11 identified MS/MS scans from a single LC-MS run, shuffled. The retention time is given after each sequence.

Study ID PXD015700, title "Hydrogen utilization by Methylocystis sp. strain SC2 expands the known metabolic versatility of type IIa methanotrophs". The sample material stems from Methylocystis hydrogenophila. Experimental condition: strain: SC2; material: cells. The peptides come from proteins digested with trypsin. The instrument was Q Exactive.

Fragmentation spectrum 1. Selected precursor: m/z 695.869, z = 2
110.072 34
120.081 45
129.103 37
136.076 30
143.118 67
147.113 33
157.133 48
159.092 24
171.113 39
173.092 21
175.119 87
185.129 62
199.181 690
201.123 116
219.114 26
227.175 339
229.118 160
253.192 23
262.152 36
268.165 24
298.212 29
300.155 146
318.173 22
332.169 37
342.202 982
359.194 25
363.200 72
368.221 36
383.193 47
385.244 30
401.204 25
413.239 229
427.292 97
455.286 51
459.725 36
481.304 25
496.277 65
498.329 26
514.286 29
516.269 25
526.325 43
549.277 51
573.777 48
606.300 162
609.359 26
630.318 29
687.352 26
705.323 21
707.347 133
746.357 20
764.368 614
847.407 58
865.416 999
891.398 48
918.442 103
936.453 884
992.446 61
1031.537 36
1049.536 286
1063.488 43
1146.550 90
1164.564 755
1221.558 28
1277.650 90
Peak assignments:
- internal LA-CO, 157.133
- immonium W, 159.092
- internal AT, 173.092
- y1, 175.119
- internal LA, 185.129
- a2, 199.181
- internal LD-CO, 201.123
- b2, 227.175
- internal LD, 229.118
- y2, 262.152
- internal DLA, 300.155
- b3, 342.202
- y3, 363.200
- internal DLAT, 401.204
- internal LDLA, 413.239
- a4, 427.292
- b4, 455.286
- y9-H2O^2+, 459.725
- a5, 498.329
- y10-H2O^2+, 516.269
- b5, 526.325
- y4, 549.277
- y11-H2O^2+, 573.777
- y5, 606.300
- b6-H2O, 609.359
- y12-H2O^2+, 630.318
- precursor-NH3^2+, 687.352
- y6, 707.347
- y7-H2O, 746.357
- y7, 764.368
- y8-H2O, 847.407
- y8, 865.416
- y9-H2O, 918.442
- y9, 936.453
- y10, 1049.536
- y11-H2O, 1146.550
- y11, 1164.564
- y12, 1277.650
Putative peptide: ILDLATGTGWTSR - confident
Further peaks fit a co-eluting peptide: GLGTATWEGDAWK (2+, m/z 696.33): y1 147.113, b2 171.113, y6 705.323, y7 891.398, y8 992.446, y9 1063.488, y11 1221.558
Recorded at 74.4 min

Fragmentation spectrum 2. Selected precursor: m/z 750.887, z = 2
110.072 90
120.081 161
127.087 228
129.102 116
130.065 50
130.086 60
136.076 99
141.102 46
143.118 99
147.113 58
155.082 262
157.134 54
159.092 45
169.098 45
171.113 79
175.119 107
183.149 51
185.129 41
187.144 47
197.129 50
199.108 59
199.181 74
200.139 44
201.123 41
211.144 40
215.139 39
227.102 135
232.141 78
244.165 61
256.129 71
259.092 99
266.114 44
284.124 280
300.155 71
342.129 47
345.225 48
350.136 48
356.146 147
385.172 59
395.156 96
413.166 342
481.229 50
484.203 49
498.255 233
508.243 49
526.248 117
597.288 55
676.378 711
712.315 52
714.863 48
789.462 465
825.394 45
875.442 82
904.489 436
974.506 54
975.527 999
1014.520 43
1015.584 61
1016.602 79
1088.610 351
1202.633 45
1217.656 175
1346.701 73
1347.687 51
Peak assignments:
- a2, 127.087
- immonium Y, 136.076
- internal PA-CO, 141.102
- internal LG-CO, 143.118
- b2, 155.082
- internal IA-CO, 157.134
- internal PA, 169.098
- internal LG, 171.113
- y1, 175.119
- internal LP-CO, 183.149
- internal IA, 185.129
- internal PE-CO, 199.108
- internal LP, 211.144
- internal PE, 227.102
- y2, 232.141
- a3, 256.129
- internal EE, 259.092
- b3-H2O, 266.114
- b3, 284.124
- internal IAD, 300.155
- y3, 345.225
- internal PEE, 356.146
- a4, 385.172
- b4-H2O, 395.156
- b4, 413.166
- a5, 498.255
- b5-H2O, 508.243
- b5, 526.248
- b6, 597.288
- y6, 676.378
- b7, 712.315
- y7, 789.462
- b8, 825.394
- y8, 904.489
- y9, 975.527
- y10, 1088.610
- y11, 1217.656
- y12, 1346.701
Putative peptide: GPEEIADLPAYLGR - confident
Recorded at 85.3 min

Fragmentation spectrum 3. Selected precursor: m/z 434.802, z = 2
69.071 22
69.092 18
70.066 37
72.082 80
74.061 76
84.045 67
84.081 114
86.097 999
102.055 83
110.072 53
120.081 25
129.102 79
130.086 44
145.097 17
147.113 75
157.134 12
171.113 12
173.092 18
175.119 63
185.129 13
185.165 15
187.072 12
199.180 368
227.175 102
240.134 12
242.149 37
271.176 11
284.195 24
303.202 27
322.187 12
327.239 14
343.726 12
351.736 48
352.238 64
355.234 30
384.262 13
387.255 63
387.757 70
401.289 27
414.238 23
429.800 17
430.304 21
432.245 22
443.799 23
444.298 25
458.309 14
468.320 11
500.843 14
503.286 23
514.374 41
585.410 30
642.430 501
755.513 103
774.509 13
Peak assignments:
- immonium L/I, 86.097
- internal AI-CO, 157.134
- internal LG, 171.113
- y1, 175.119
- internal AI, 185.129
- a2, 199.180
- b2, 227.175
- internal LGA, 242.149
- y2-NH3, 271.176
- b3, 284.195
- a4, 327.239
- b4, 355.234
- y3-NH3, 384.262
- y3, 401.289
- b5, 468.320
- y4, 514.374
- y5, 585.410
- y6, 642.430
- y7, 755.513
Putative peptide: ILGAILLR - confident
Recorded at 80.1 min

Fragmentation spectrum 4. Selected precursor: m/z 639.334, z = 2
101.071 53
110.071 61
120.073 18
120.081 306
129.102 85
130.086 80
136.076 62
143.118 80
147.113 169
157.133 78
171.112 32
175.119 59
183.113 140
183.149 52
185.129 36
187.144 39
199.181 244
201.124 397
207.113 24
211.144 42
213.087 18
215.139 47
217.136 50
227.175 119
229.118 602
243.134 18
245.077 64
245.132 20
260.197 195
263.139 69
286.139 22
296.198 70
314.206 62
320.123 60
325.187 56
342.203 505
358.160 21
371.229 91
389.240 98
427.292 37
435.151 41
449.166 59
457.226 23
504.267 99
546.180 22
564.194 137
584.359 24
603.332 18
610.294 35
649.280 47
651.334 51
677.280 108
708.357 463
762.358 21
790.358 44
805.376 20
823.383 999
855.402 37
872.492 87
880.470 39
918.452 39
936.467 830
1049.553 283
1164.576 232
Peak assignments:
- immonium F, 120.081
- y1-H2O, 129.102
- y1-NH3, 130.086
- y1, 147.113
- internal IL-CO, 199.181
- a2, 201.124
- internal EI-CO, 215.139
- internal IL, 227.175
- b2, 229.118
- internal EI, 243.134
- internal DE, 245.077
- y2, 260.197
- internal LDG, 286.139
- a3, 314.206
- internal DGF, 320.123
- b3, 342.203
- internal DEI, 358.160
- y3-H2O, 371.229
- y3, 389.240
- internal DGFD, 435.151
- internal GFDE, 449.166
- internal DILD, 457.226
- y4, 504.267
- y5, 651.334
- y6, 708.357
- y7-H2O, 805.376
- y7, 823.383
- y8-H2O, 918.452
- y8, 936.467
- y9, 1049.553
- y10, 1164.576
Putative peptide: LDILDGFDEIK - confident
Recorded at 95.8 min

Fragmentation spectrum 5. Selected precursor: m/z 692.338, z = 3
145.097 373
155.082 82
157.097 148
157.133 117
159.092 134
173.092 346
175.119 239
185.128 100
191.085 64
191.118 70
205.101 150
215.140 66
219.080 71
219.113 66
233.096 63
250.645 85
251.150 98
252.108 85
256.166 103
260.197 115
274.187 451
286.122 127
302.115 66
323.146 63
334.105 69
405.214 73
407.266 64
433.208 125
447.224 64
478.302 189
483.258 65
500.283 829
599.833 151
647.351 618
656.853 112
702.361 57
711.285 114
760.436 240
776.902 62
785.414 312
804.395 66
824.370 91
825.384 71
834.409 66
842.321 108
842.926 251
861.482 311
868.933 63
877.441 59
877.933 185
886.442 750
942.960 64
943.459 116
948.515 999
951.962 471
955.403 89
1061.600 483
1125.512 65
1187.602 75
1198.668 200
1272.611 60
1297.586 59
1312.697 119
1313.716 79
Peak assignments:
- a2, 145.097
- b2-H2O, 155.082
- immonium W, 159.092
- b2, 173.092
- y1, 175.119
- internal MS-CO, 191.085
- internal TM-CO, 205.101
- internal TI, 215.140
- internal MS, 219.080
- internal TM, 233.096
- y4^2+, 250.645
- internal HL, 251.150
- internal NH, 252.108
- y2, 274.187
- b3-H2O, 286.122
- internal DW, 302.115
- internal ANH, 323.146
- internal MSD, 334.105
- y4-NH3, 483.258
- y4, 500.283
- y10^2+, 599.833
- y5, 647.351
- y11^2+, 656.853
- y6, 760.436
- y13-NH3^2+, 776.902
- y13^2+, 785.414
- y14-NH3^2+, 834.409
- y14^2+, 842.926
- y7, 861.482
- y15-H2O^2+, 877.441
- y15-NH3^2+, 877.933
- y15^2+, 886.442
- y16-H2O^2+, 942.960
- y16-H2O^2+ isotope, 943.459
- y8, 948.515
- y16^2+, 951.962
- y9, 1061.600
- y10, 1198.668
- y11, 1312.697
Putative peptide: ATMSDWANHLSTIFPEVR - confident
Recorded at 99.7 min

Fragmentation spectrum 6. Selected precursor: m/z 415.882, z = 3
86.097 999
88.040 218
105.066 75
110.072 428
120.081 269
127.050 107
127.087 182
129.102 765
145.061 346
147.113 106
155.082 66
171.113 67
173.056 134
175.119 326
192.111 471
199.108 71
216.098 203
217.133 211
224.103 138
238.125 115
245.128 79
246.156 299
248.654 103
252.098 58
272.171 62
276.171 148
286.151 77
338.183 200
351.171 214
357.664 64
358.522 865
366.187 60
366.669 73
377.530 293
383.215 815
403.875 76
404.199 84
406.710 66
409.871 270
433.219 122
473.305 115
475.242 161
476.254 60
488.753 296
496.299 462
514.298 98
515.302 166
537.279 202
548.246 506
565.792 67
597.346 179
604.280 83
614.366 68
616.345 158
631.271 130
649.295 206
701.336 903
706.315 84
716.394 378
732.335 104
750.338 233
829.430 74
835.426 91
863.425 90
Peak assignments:
- immonium L/I, 86.097
- immonium D, 88.040
- immonium H, 110.072
- immonium F, 120.081
- y1, 175.119
- y3^2+, 192.111
- y2, 246.156
- y4^2+, 248.654
- b2, 286.151
- y3-NH3, 366.187
- b6-H2O^2+, 366.669
- y3, 383.215
- b3, 433.219
- y4, 496.299
- b4, 548.246
- y5, 597.346
- b5, 649.295
- b6-H2O, 732.335
- b6, 750.338
- a7, 835.426
- b7, 863.425
Putative peptide: REFDTTLHAR - confident
Recorded at 25.2 min

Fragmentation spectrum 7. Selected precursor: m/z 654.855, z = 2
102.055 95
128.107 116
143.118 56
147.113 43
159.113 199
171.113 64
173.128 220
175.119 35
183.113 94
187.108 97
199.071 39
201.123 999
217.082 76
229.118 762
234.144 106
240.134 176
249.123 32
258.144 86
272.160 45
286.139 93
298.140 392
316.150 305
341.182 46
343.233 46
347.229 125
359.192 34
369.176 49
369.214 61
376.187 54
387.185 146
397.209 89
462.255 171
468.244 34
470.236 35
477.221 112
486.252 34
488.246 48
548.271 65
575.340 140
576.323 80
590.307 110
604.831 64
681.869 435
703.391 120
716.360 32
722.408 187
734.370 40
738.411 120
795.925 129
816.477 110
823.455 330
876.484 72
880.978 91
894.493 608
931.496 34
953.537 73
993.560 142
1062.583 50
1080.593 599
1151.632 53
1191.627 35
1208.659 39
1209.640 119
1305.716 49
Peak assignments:
- immonium E, 102.055
- internal VA-CO, 143.118
- y1, 147.113
- internal SV-CO, 159.113
- internal VA, 171.113
- internal SV, 187.108
- internal ES-H2O, 199.071
- a2, 201.123
- internal ES, 217.082
- b2, 229.118
- y2, 234.144
- internal TF, 249.123
- internal VAT, 272.160
- b3-H2O, 298.140
- b3, 316.150
- y3, 347.229
- internal SVAT, 359.192
- internal FLD, 376.187
- internal ESVA, 387.185
- b4-H2O, 397.209
- y4, 462.255
- b5-H2O, 468.244
- b5, 486.252
- y5, 575.340
- b7-H2O, 716.360
- y6, 722.408
- b7, 734.370
- y7, 823.455
- y8-H2O, 876.484
- y8, 894.493
- y9, 993.560
- y10-H2O, 1062.583
- y10, 1080.593
- y11-H2O, 1191.627
- y11, 1209.640
Putative peptide: VESVATFLDLSK - confident
Further peaks fit a co-eluting peptide: VTGLDIGPGPTHIILGNMR (3+, m/z 654.36): y1 175.119, b3 258.144, y4 477.221, y5 590.307, y6 703.391, y7 816.477, y8 953.537, y10 1151.632, y11 1208.659, y12 1305.716
Recorded at 87.7 min

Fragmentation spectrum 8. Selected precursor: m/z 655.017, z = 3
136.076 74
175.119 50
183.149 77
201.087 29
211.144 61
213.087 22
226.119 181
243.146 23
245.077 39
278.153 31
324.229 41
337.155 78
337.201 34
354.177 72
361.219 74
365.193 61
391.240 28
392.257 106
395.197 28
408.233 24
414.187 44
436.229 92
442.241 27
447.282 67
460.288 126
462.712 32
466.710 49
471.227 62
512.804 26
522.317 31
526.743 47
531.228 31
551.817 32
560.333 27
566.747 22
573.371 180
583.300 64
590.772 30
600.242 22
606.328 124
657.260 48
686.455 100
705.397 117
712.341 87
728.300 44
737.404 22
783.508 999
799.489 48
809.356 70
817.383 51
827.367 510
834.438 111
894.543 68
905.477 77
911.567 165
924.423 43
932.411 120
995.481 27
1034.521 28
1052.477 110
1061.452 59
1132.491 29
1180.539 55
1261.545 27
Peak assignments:
- y1, 175.119
- internal PL-CO, 183.149
- internal PL, 211.144
- internal DP, 213.087
- internal PQ, 226.119
- internal ED, 245.077
- internal PLL, 324.229
- a4, 337.201
- internal PQQ, 354.177
- y3, 361.219
- b4, 365.193
- y7^2+, 392.257
- a5, 408.233
- b8^2+, 414.187
- b5, 436.229
- y8-H2O^2+, 447.282
- y4, 460.288
- b9^2+, 462.712
- b10^2+, 526.743
- y10-NH3^2+, 560.333
- y5, 573.371
- b6, 583.300
- b11^2+, 590.772
- y6, 686.455
- b7, 712.341
- y7, 783.508
- b8-H2O, 809.356
- b8, 827.367
- y8-NH3, 894.543
- y8, 911.567
- b9, 924.423
- b10, 1052.477
- b11, 1180.539
Putative peptide: VAGHAFEDPQQPLLVSVR - confident
Further peaks fit a co-eluting peptide: GLRDPDYDEAEVSQIMK (3+, m/z 655.98): y2 278.153, y3 391.240, b4 442.241, y5 606.328, y6 705.397, b7 817.383, y7 834.438, y8 905.477, b8 932.411, y9 1034.521, b9 1061.452, b10 1132.491
Recorded at 67.6 min

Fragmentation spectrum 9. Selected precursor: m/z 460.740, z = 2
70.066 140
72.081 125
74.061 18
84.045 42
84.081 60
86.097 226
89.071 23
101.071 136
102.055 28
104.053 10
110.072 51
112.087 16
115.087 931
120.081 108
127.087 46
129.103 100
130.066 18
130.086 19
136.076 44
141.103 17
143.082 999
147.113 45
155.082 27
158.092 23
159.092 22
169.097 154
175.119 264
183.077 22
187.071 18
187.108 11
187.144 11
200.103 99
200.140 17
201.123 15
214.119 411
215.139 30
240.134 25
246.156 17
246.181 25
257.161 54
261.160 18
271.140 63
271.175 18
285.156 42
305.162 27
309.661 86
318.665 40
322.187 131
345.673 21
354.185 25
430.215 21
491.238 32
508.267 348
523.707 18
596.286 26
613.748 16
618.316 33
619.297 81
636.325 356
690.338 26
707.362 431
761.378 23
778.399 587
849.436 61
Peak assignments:
- immonium Q-NH3, 84.045
- immonium Q, 101.071
- immonium R-NH3, 112.087
- a2, 115.087
- immonium F, 120.081
- b2, 143.082
- y1-NH3, 158.092
- immonium W, 159.092
- y1, 175.119
- internal AQ, 200.103
- b3, 214.119
- a4, 257.161
- internal AAQ, 271.140
- b4, 285.156
- y2-NH3, 305.162
- y4^2+, 318.665
- y2, 322.187
- y5-NH3^2+, 345.673
- y5^2+, 354.185
- y3-NH3, 491.238
- y3, 508.267
- y4-H2O, 618.316
- y4-NH3, 619.297
- y4, 636.325
- y5-NH3, 690.338
- y5, 707.362
- y6-NH3, 761.378
- y6, 778.399
- y7, 849.436
Putative peptide: AAAAQWFR - confident
Recorded at 51.9 min

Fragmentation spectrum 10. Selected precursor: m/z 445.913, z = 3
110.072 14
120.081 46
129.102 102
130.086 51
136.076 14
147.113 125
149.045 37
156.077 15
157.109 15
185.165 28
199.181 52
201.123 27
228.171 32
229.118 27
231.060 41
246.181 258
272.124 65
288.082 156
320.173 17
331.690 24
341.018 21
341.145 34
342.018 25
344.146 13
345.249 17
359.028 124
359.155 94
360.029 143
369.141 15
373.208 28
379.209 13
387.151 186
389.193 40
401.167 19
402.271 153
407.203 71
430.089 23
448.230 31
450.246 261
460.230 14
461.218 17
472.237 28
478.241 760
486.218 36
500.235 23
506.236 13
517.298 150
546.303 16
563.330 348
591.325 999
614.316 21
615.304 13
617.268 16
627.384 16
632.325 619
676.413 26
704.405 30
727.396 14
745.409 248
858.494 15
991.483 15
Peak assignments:
- y1-H2O, 129.102
- y1-NH3, 130.086
- immonium Y, 136.076
- y1, 147.113
- internal ID-CO, 201.123
- y2-H2O, 228.171
- internal ID, 229.118
- internal DD, 231.060
- y2, 246.181
- internal DGV, 272.124
- internal DDG, 288.082
- b2, 320.173
- internal IDD, 344.146
- y3, 345.249
- y7^2+, 373.208
- a3, 379.209
- internal DDGV, 387.151
- b3-H2O, 389.193
- internal IDDG, 401.167
- y4, 402.271
- b3, 407.203
- a4, 450.246
- b4-H2O, 460.230
- b4-NH3, 461.218
- b4, 478.241
- y5, 517.298
- a5, 563.330
- b5, 591.325
- y6-H2O, 614.316
- y6-NH3, 615.304
- y6, 632.325
- a6, 676.413
- b6, 704.405
- y7-H2O, 727.396
- y7, 745.409
- y8, 858.494
- b9, 991.483
Putative peptide: RYSALIDDGVVK - confident
Recorded at 48.6 min

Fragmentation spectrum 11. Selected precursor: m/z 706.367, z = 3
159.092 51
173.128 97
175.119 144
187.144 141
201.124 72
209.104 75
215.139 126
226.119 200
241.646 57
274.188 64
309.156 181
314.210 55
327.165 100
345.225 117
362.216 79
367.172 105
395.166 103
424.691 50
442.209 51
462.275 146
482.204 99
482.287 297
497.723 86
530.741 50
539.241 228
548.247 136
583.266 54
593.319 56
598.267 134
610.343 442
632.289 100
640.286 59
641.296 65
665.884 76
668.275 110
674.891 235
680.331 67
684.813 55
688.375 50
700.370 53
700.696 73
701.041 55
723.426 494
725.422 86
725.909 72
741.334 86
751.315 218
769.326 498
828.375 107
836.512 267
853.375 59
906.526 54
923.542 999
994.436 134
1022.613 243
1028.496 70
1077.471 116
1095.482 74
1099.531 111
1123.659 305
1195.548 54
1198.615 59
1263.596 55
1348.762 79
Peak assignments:
- immonium W, 159.092
- internal TV-CO, 173.128
- y1, 175.119
- internal TV, 201.124
- internal AH, 209.104
- internal PQ, 226.119
- y4^2+, 241.646
- y2, 274.188
- internal TPQ-H2O, 309.156
- internal SLL, 314.210
- internal TPQ, 327.165
- y3, 345.225
- y6^2+, 362.216
- a4, 367.172
- b4, 395.166
- b8-H2O^2+, 424.691
- y8^2+, 462.275
- b5, 482.204
- y4, 482.287
- b9^2+, 497.723
- b10-H2O^2+, 539.241
- b10^2+, 548.247
- y5-NH3, 593.319
- y5, 610.343
- b12-H2O^2+, 632.289
- a6, 640.286
- b12^2+, 641.296
- y12-H2O^2+, 665.884
- b6, 668.275
- y12^2+, 674.891
- precursor-H2O^3+, 700.370
- precursor-NH3^3+, 700.696
- y6, 723.426
- a7, 741.334
- b7-H2O, 751.315
- b7, 769.326
- y7, 836.512
- y8, 923.542
- b9, 994.436
- y9, 1022.613
- b10-H2O, 1077.471
- b10, 1095.482
- y10, 1123.659
- y12, 1348.762
Putative peptide: GEAHSWTPQTVSLLQHAVR - confident
Recorded at 69.1 min